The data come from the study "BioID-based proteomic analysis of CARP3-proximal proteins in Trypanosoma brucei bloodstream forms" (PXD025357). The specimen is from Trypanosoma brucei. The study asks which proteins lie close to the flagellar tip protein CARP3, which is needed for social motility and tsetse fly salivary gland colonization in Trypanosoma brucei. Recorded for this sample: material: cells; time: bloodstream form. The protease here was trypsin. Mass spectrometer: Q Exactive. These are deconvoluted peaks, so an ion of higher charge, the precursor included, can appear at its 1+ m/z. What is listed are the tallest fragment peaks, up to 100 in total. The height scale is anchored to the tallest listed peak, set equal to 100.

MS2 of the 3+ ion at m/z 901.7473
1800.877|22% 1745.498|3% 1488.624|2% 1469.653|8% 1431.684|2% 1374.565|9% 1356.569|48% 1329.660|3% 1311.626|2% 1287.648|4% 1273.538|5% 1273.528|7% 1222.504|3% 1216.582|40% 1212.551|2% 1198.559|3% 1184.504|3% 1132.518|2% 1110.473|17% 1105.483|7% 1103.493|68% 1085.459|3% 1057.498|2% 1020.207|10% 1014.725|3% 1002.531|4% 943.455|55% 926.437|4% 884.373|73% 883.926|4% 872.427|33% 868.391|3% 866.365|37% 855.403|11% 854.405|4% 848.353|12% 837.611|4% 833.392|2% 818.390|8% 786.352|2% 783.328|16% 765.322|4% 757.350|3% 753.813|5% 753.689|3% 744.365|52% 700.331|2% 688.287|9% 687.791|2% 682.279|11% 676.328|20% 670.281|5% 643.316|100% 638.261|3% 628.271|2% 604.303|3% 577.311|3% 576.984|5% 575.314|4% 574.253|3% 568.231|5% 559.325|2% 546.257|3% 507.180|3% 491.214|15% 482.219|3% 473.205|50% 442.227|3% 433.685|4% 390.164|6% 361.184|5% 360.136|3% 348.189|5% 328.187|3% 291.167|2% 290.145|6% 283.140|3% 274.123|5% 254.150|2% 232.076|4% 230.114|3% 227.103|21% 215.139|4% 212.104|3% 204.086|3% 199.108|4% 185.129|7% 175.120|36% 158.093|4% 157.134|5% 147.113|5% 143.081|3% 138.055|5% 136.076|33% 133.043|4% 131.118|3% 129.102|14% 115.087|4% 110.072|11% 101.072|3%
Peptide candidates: {"HSDVENTTPEYTILC(cam)AQTPNAADR": "99%"}
Molecular formula: C112H175N33O43S | Explained intensity: 73% | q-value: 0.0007 | Observed mass: 2702.220 Da | Order not shown by the fragments: H1-E5, N20-A21
Assigned peaks: 175.120 y1, 290.145 y2, 361.184 y3, 546.257 y5, 643.316 y6, 744.365 y7, 872.427 y8, 943.455 y9, 1103.493 y10, 1216.582 y11, 1329.660 y12, 568.231 b5, 682.279 b6, 783.328 b7, 884.373 b8, 491.214 b9++, 1110.473 b10, 1273.538 b11, 1374.565 b12, 687.791 b12++, 158.093 y1-NH3, 854.405 y8-H2O, 855.403 y8-NH3, 926.437 y9-NH3, 1198.559 y11-H2O, 1311.626 y12-H2O, 765.322 b7-H2O, 866.365 b8-H2O, 433.685 b8-H2O++, 482.219 b9-H2O++, 628.271 b11-H2O++, 1356.569 b12-H2O, 1469.653 b13-H2O, 115.087 internal-AA-CO, 143.081 internal-AA, 199.108 internal-TP, 212.104 internal-PN, 215.139 internal-TI, 227.103 internal-PE, 230.114 internal-QT, 232.076 internal-C(cam)A, 274.123 internal-LC(cam), 283.140 internal-PNA, 360.136 internal-C(cam)AQ, 390.164 internal-PEY, 604.303 internal-PEYTI, 101.072 immonium Q, 110.072 immonium H, 133.043 immonium C(cam), 136.076 immonium Y